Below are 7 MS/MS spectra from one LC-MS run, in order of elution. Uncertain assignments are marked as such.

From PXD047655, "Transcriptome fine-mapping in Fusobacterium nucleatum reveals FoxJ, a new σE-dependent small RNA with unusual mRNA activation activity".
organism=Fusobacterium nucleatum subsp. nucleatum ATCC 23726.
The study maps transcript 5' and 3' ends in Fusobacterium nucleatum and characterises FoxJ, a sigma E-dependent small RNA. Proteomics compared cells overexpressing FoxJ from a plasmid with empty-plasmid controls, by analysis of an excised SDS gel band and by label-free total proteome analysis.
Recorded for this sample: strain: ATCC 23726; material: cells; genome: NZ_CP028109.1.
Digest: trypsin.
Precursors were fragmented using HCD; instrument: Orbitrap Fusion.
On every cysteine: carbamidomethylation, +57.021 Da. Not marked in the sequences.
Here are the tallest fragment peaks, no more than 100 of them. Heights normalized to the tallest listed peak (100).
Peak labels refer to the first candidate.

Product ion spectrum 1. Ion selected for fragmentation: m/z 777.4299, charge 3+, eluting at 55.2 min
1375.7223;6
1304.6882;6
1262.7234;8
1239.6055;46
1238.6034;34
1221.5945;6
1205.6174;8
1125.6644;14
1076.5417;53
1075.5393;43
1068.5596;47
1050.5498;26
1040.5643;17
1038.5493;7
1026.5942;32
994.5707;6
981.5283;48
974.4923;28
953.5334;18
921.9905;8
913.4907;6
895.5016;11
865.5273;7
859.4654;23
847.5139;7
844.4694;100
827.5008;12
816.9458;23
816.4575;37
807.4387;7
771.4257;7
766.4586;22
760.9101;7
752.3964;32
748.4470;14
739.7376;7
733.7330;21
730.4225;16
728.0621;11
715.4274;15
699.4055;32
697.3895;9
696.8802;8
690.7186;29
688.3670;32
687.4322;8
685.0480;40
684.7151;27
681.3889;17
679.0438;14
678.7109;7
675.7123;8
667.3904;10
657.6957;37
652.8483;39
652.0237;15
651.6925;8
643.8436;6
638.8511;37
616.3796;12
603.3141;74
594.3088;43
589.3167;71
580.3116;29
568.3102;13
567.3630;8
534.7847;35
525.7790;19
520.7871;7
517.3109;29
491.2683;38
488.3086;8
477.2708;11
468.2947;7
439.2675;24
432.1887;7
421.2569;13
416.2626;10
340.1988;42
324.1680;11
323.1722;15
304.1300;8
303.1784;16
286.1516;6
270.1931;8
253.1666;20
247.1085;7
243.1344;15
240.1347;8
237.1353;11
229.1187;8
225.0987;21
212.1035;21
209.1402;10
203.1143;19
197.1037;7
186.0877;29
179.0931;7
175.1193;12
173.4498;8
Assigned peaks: {"y4": 488.3086, "y6 +PN": 699.4055, "y7 +K": 827.5008, "y9 +AQ": 1026.5942, "y10 +V": 1125.6644, "y11 +H": 1262.7234, "y20(3+)": 739.7376, "b2 +LR": 270.1931, "b7": 715.4274, "b8 +E": 844.4694, "b9 +H": 981.5283, "b9(2+)": 491.2683, "b10 +S": 1068.5596, "b10(2+)": 534.7847, "b11 +H": 1205.6174, "b11(2+)": 603.3141, "b12 +V": 1304.6882, "b12(2+)": 652.8483, "b13 +A": 1375.7223, "b13(2+)": 688.3670, "b14(2+) +Q": 752.3964, "b17(2+) +KPN": 921.9905, "y2-H2O": 243.1344, "y6-H2O": 681.3889, "b2-NH3": 253.1666, "b10-H2O": 1050.5498, "b10-H2O(2+)": 525.7790, "b11-H2O(2+)": 594.3088, "b12-H2O(2+)": 643.8436, "b15-H2O(2+)": 807.4387, "a7": 687.4322, "a9": 953.5334, "a10": 1040.5643, "precursor-H2O(3+)": 771.4257, "int HS-CO": 197.1037, "int HV-CO": 209.1402, "int PN": 212.1035, "int HS": 225.0987, "int VE": 229.1187, "int HV": 237.1353, "int SHV": 324.1680, "int KPN": 340.1988, "int PNKV": 439.2675, "int KPNK": 468.2947, "int PNKVE": 568.3102}
Best hit: LRVFAGAEHSHVAQKPNKVEL, 0.99
Calculated mass: 2329.2655 Da
Matched intensity: 50%
Backbone bonds with an ion: 12 of 20
From protein: Large ribosomal subunit protein uL13 (rplM, D5R9X0)
Observed mass: 2329.268 Da
Order not fixed by the main ion series: V3-A7, P16-N17, K18-L21
Another precursor seems to contribute: GAGQYTDENVTIQR (2+, m/z 776.37): y1 175.1193, b3 186.0877, y2 303.1784, y3 416.2626, y4 517.3109, y5 616.3796, y6 730.4225, y7 859.4654, y8 974.4923, y9 1075.5393, y10 1238.6034

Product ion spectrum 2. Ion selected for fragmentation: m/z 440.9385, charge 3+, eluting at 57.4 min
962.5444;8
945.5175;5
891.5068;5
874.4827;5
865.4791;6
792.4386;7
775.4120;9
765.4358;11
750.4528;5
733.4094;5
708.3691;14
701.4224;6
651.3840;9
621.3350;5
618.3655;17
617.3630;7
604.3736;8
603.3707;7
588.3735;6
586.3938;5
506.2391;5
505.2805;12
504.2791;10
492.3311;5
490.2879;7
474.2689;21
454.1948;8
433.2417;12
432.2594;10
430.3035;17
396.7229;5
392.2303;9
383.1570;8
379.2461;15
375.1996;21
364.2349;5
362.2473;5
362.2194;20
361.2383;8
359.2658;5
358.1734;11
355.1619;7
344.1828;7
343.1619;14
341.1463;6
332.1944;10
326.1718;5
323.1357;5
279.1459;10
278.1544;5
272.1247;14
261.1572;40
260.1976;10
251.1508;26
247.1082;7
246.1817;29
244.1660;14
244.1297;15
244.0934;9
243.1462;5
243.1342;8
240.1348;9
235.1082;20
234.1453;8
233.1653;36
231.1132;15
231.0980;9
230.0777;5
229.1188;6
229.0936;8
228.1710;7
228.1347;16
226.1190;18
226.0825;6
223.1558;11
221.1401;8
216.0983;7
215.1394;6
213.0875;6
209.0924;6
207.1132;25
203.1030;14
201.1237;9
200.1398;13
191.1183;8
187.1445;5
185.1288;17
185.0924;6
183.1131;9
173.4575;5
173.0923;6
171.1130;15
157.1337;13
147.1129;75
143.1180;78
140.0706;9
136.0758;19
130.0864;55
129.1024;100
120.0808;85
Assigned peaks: {"y1 +K": 147.1129, "y2 +V": 246.1817, "y3 +I": 359.2658, "y4 +A": 430.3035, "y6 +GV": 586.3938, "y7 +D": 701.4224, "b3 +KIH": 379.2461, "b4 +I": 492.3311, "b7 +QDG": 792.4386, "b7(2+)": 396.7229, "b8 +V": 891.5068, "b9 +A": 962.5444, "y1-H2O": 129.1024, "y1-NH3": 130.0864, "y2-H2O": 228.1710, "b3-H2O": 361.2383, "b3-NH3": 362.2194, "b7-NH3": 775.4120, "b8-NH3": 874.4827, "b9-NH3": 945.5175, "int GVA": 228.1347, "int DGV": 272.1247, "int DGVA": 343.1619, "int IHI": 364.2349}
Best hit: KIHIQDGVAIVK, 0.99
Calculated mass: 1319.7925 Da
Matched intensity: 32%
Backbone bonds with an ion: 9 of 11
From protein: Creatinase (HMPREF0397_1178, D5RD93)
Observed mass: 1319.794 Da
Order not fixed by the main ion series: K1-H3
Another precursor seems to contribute: GLSFVNNK (2+, m/z 439.74): b2 171.1130, y2 261.1572, y3 375.1996, y4 474.2689, b5 504.2791, y5 621.3350, y6 708.3691

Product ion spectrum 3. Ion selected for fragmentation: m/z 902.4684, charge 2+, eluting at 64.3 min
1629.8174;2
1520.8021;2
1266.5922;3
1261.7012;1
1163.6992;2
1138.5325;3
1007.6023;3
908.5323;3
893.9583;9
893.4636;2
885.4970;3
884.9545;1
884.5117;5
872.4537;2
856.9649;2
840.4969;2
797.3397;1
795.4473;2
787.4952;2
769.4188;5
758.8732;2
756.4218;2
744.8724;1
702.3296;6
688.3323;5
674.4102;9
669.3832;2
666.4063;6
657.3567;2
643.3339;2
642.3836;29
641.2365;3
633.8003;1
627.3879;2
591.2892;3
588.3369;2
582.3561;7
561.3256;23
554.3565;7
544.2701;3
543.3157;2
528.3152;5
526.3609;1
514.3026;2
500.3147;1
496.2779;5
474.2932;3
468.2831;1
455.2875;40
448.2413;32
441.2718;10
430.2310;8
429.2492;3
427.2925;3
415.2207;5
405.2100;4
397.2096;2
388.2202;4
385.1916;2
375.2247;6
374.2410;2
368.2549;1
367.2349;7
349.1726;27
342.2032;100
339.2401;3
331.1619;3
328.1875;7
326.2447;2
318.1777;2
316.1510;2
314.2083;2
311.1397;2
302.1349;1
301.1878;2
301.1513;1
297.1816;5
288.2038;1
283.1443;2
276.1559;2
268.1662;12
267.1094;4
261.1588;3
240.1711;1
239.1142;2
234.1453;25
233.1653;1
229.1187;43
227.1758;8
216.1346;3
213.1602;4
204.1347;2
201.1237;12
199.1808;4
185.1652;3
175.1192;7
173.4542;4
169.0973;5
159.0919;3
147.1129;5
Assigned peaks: {"y1 +R": 175.1192, "y2 +L": 288.2038, "y6": 666.4063, "y7 +E": 795.4473, "y8 +I": 908.5323, "y9 +V": 1007.6023, "y10 +R": 1163.6992, "y10(2+)": 582.3561, "y13(2+) +CVD": 769.4188, "b2 +HE": 267.1094, "b5 +CVD": 641.2365, "b6 +R": 797.3397, "b9 +VIE": 1138.5325, "b11 +AG": 1266.5922, "b11(2+)": 633.8003, "b12(2+) +H": 702.3296, "b13(2+) +I": 758.8732, "b14 +L": 1629.8174, "y11-NH3": 1261.7012, "y13-NH3": 1520.8021, "a2": 239.1142, "precursor-H2O(2+)": 893.4636, "precursor-NH3(2+)": 893.9583}
Best hit: HECVDRVIEAGHILR, 0.90
Calculated mass: 1802.9210 Da
Matched intensity: 12%
Backbone bonds with an ion: 10 of 14
From protein: Phosphate acetyltransferase (pta, D5RD20)
Observed mass: 1802.922 Da
Order not fixed by the main ion series: H1-E2, C3-D5, A10-G11

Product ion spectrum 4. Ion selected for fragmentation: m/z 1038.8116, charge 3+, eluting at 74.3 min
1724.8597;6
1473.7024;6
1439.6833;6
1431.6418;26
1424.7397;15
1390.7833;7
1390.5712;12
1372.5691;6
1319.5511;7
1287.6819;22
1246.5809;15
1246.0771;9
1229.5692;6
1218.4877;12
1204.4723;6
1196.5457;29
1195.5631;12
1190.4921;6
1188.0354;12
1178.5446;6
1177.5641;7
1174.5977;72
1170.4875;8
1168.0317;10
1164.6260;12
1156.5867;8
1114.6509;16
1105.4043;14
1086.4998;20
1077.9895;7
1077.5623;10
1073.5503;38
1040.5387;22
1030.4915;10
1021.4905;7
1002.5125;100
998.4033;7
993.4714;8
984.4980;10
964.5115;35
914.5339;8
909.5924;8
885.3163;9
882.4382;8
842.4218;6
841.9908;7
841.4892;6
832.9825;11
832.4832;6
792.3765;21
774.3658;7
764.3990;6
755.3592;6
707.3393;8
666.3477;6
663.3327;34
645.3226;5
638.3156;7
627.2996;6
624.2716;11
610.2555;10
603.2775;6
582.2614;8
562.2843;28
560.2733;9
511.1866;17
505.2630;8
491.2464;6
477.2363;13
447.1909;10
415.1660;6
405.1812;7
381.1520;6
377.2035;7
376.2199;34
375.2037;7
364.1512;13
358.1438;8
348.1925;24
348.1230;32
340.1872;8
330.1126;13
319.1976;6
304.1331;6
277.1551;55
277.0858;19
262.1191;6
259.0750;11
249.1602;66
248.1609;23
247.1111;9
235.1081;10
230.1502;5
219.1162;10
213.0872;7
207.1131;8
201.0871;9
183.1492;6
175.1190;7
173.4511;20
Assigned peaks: {"y2 +TK": 248.1609, "y3 +A": 319.1976, "y4 +G": 376.2199, "y5 +E": 505.2630, "y6 +G": 562.2843, "y7 +T": 663.3327, "y8 +E": 792.3765, "y10 +PI": 1002.5125, "y11 +A": 1073.5503, "y12 +T": 1174.5977, "y13 +I": 1287.6819, "y14 +H": 1424.7397, "y17 +DAN": 1724.8597, "y19(2+) +TC": 993.4714, "y21(2+) +GE": 1086.4998, "y22(2+) +Y": 1168.0317, "y23(2+) +G": 1196.5457, "y24(2+) +V": 1246.0771, "b2 +IY": 277.1551, "b3 +A": 348.1925, "b4 +E": 477.2363, "b5 +M(+15.99)": 624.2716, "b12": 1390.5712, "y2-H2O": 230.1502, "y7-H2O": 645.3226, "y8-H2O": 774.3658, "y10-H2O": 984.4980, "y12-H2O": 1156.5867, "y21-NH3(2+)": 1077.9895, "y23-NH3(2+)": 1188.0354, "b5-CH4SO": 560.2733, "b12-H2O": 1372.5691, "a2": 249.1602, "int AE": 201.0871, "int YA-CO": 207.1131, "int M(+15.99)V-CO": 219.1162, "int YA": 235.1081, "int M(+15.99)V": 247.1111, "int EM(+15.99)-H2O": 259.0750, "int EM(+15.99)": 277.0858, "int M(+15.99)VG": 304.1331, "int AEM(+15.99)-H2O": 330.1126, "int PIE": 340.1872, "int AEM(+15.99)": 348.1230, "int YAE": 364.1512, "int AEM(+15.99)V": 447.1909, "int YAEM(+15.99)": 511.1866, "int PIETGE": 627.2996, "y24(2+) 13C": 1246.5809}
Best hit: IYAEM(+15.99)VGYGETCDANHITAPIETGEGATK, 0.99
Calculated mass: 3113.3958 Da
Matched intensity: 67%
Backbone bonds with an ion: 21 of 28
From protein: 3-oxoacyl-[acyl-carrier-protein] synthase 2 (fabF, D5RC74)
Observed mass: 3113.413 Da
Order not fixed by the main ion series: I1-Y2, G9-E10, T11-C12, D13-N15, P20-I21, T28-K29

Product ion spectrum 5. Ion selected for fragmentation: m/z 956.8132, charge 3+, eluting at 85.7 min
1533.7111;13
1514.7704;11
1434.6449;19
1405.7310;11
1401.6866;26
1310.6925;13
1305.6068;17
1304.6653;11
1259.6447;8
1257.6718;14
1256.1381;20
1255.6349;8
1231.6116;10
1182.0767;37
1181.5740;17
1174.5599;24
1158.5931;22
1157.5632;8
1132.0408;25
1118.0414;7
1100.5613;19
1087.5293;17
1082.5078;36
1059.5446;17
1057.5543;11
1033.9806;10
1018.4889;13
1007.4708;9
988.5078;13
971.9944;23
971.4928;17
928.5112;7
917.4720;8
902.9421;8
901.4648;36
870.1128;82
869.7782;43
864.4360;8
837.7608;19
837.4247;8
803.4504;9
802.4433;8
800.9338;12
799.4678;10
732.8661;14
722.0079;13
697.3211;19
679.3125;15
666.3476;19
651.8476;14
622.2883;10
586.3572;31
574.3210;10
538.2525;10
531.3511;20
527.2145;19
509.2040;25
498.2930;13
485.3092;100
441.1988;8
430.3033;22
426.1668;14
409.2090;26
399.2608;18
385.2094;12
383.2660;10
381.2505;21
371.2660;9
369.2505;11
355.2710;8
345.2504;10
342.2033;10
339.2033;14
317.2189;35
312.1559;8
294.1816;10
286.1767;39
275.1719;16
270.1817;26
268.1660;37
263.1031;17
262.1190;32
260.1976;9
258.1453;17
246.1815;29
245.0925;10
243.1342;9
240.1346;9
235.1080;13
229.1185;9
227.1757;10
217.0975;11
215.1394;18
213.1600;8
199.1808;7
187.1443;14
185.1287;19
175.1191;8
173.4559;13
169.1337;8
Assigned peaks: {"y2 +VK": 246.1815, "y3 +V": 345.2504, "y7": 803.4504, "y14(2+)": 800.9338, "y17(2+) +PED": 971.4928, "y22(2+)": 1255.6349, "y22(3+)": 837.4247, "y23(3+) +P": 869.7782, "b2 +FN": 262.1190, "b2-NH3": 245.0925, "y22(3+) 13C": 837.7608, "y23(3+) 13C": 870.1128, "y17(2+) 13C": 971.9944, "y22(2+) 13C": 1256.1381}
Best hit: FNPPVDEKPEDLVQRADDTEEVVVK, 0.90
Calculated mass: 2867.4189 Da
Matched intensity: 19%
Backbone bonds with an ion: 7 of 24
From protein: Adenylate kinase (adk, Q8RE31)
Observed mass: 2867.418 Da
Order not fixed by the main ion series: F1-N2, P4-K8, P9-D11, L12-D18, T19-V22, V24-K25

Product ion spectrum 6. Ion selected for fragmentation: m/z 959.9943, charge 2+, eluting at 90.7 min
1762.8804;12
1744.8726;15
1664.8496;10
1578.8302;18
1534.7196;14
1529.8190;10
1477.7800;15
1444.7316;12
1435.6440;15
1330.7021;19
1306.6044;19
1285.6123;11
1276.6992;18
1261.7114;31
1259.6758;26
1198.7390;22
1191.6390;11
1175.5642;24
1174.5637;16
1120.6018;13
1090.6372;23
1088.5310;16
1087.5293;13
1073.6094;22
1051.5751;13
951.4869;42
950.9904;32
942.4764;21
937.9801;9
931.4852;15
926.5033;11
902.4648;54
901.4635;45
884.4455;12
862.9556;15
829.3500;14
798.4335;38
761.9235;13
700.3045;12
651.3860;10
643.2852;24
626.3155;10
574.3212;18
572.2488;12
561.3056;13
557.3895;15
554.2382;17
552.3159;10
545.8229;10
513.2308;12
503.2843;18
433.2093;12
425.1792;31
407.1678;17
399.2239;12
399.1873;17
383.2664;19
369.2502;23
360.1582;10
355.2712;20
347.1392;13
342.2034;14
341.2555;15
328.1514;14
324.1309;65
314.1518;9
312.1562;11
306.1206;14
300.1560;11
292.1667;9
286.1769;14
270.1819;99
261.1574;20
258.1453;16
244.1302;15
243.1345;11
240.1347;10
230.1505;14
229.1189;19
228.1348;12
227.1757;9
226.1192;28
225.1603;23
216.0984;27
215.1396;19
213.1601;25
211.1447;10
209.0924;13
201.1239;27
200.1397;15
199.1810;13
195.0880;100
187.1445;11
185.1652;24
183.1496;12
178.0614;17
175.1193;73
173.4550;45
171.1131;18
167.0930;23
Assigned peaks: {"y1 +R": 175.1193, "y4 +LIR": 557.3895, "y9": 1090.6372, "y9(2+)": 545.8229, "y11 +GE": 1276.6992, "y14(2+) +TFA": 798.4335, "y15(2+) +E": 862.9556, "y16(2+) +H": 931.4852, "b2 +GH": 195.0880, "b3 +E": 324.1309, "b4 +T": 425.1792, "b5 +F": 572.2488, "b6 +A": 643.2852, "b7 +G": 700.3045, "b8 +E": 829.3500, "b16": 1744.8726, "y9-NH3": 1073.6094, "y11-NH3": 1259.6758, "y13-NH3": 1477.7800, "y14-NH3": 1578.8302, "b3-H2O": 306.1206, "b4-H2O": 407.1678, "b5-H2O": 554.2382, "a2": 167.0930, "precursor-H2O(2+)": 950.9904, "precursor-NH3(2+)": 951.4869}
Best hit: GHETFAGEGFSLELIRR, 0.50 / GHETFAGEGFSIELIRR, 0.50
Observed mass: 1917.974 Da
Another precursor seems to contribute: LGVIVEMSGEPTEANLEK (2+, m/z 958.49): b2 171.1131, b3 270.1819, b4 383.2664, y4 503.2843, y5 574.3212, y8 901.4635, y10 1087.5293, y11 1174.5637

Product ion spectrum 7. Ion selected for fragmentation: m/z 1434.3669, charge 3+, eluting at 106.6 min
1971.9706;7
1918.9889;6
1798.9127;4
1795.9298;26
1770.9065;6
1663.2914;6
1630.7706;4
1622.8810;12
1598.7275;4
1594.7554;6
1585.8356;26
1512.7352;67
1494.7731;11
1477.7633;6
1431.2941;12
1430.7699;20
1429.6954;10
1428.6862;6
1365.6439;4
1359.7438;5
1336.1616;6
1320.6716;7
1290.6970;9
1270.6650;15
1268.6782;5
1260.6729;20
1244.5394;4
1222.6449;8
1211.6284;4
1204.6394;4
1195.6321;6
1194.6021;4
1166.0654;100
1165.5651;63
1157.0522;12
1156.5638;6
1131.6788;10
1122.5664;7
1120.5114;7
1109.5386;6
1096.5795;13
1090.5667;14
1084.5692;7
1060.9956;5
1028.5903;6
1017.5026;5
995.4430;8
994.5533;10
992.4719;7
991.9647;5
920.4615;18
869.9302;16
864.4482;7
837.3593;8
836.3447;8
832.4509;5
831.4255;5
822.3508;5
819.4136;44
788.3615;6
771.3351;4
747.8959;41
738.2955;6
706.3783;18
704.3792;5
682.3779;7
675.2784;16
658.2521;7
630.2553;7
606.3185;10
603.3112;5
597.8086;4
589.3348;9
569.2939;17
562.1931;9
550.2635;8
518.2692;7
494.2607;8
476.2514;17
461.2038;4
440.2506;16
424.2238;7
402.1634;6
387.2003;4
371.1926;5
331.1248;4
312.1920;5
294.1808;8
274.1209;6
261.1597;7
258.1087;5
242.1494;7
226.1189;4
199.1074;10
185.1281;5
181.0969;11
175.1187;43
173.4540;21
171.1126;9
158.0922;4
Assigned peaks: {"y1 +R": 175.1187, "y3 +PD": 387.2003, "y4 +Y": 550.2635, "y10": 1211.6284, "y10(2+)": 606.3185, "y12(2+) +PV": 704.3792, "y13 +S": 1494.7731, "y13(2+)": 747.8959, "y15(2+) +ED": 869.9302, "y17(2+) +ED": 991.9647, "y20(2+) +PLH": 1165.5651, "y23(2+) +LLD": 1336.1616, "b5": 494.2607, "b8 +IQE": 864.4482, "b15": 1630.7706, "b18 +LLD": 1971.9706, "y1-NH3": 158.0922, "y10-NH3": 1194.6021, "y10-NH3(2+)": 597.8086, "y13-NH3": 1477.7633, "y20-H2O(2+)": 1156.5638, "y20-NH3(2+)": 1157.0522, "b5-H2O": 476.2514, "b6-H2O": 589.3348, "b10-H2O": 1096.5795, "b17-NH3(2+)": 920.4615, "precursor-NH3(3+)": 1428.6862, "int PVP": 294.1808, "int IPT": 312.1920, "int QSD": 331.1248, "int IQE": 371.1926, "int QSDA": 402.1634, "int PTIQ": 440.2506, "int PTIQE": 569.2939, "int PTIQEI": 682.3779, "y17(2+) 13C": 992.4719, "y20(2+) 13C": 1166.0654}
Best hit: (-17.03)-QAIPTIQEIHQSDADLLDPLHEDEDSPVPGLTHRYPDR, 0.90
Calculated mass: 4300.0673 Da
Matched intensity: 45%
Backbone bonds with an ion: 12 of 37
From protein: L-lysine 2,3-aminomutase (kamA, Q8RHX4)
Observed mass: 4300.079 Da
Order not fixed by the main ion series: Q1-T5, I6-E8, I9-D15, L16-D18, P19-H21, E22-D23, E24-D25, P27-V28, P29-R34, P36-D37